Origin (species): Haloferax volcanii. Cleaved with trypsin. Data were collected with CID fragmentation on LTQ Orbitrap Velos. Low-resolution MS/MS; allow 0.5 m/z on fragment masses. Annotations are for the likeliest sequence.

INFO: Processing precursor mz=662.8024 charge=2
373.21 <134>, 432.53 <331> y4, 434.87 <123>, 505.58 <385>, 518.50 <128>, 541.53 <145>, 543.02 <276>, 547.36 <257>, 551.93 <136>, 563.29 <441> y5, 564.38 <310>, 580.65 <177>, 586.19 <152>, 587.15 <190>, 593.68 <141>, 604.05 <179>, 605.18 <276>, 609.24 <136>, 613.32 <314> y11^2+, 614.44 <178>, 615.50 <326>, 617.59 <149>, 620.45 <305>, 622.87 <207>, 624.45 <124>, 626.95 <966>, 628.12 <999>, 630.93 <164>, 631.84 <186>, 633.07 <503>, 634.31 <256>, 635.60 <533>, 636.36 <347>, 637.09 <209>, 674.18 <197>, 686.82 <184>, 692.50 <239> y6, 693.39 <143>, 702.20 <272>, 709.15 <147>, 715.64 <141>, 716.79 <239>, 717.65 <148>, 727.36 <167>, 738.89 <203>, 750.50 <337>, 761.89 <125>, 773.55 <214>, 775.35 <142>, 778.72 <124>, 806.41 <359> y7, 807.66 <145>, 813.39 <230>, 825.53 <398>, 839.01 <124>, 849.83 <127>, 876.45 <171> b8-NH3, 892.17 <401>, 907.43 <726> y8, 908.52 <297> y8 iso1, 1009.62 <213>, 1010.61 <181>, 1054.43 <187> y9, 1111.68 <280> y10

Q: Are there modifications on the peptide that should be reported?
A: No, none.

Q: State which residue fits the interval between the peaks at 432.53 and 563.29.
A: The gap is 130.76, which matches methionine (M), residue mass 131.04.

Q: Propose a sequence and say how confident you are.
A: VNGFTNEMAADR (99%)